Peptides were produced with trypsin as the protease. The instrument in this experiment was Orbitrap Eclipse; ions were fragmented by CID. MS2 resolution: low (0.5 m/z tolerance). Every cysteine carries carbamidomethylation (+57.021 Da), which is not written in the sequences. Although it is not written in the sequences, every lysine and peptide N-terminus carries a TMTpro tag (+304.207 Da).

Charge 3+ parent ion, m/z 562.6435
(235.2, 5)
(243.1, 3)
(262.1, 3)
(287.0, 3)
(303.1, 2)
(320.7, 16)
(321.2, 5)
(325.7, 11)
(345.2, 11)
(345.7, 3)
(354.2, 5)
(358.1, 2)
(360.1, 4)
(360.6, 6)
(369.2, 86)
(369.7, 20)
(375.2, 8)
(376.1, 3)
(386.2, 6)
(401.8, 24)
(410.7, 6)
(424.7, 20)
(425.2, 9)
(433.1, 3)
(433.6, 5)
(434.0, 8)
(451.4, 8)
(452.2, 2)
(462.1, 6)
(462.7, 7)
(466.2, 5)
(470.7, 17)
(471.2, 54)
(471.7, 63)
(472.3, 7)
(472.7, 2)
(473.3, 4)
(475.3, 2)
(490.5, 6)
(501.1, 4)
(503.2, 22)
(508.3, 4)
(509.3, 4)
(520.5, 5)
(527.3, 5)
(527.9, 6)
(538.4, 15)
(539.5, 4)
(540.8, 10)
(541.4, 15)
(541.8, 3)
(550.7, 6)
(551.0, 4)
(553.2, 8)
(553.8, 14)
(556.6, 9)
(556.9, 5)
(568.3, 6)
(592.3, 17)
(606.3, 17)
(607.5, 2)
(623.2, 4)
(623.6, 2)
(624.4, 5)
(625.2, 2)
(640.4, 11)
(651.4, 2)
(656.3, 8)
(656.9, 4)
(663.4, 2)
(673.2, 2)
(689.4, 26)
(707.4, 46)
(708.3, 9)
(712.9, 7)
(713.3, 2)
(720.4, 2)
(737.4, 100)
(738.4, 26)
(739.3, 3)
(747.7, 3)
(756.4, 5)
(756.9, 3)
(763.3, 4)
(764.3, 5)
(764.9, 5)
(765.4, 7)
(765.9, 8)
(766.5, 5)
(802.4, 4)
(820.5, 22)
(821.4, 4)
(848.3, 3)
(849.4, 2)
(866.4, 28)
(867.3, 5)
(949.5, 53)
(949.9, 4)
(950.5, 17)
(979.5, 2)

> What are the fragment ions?
262.1 y2+ +SR, 375.2 y3+ +L, 503.2 y4+ +Q, 640.4 y5+ +H, 320.7 y5++, 737.4 y6+ +P, 369.2 y6++, 866.4 y7+ +E, 979.5 y8+ +I, 540.8 y9++ +T, 606.3 b3+ +ATE, 707.4 b4+ +T, 820.5 b5+ +I, 949.5 b6+ +E, 592.3 b8++ +PH, 712.9 b10++ +QL, 756.4 b11++ +S, 424.7 y7-H2O++, 689.4 b4-H2O+, 802.4 b5-H2O+, 656.3 b9++ or y11++, 556.6 precursor-H2O+++, 607.5 b3+ iso1, 708.3 b4+ iso1, 738.4 y6+ iso1, 821.4 b5+ iso1, 867.3 y7+ iso1

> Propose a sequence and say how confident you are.
ATETIEPHQLSR
Probability: 99%
Other possibilities: none close

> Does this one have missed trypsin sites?
No missed cleavages.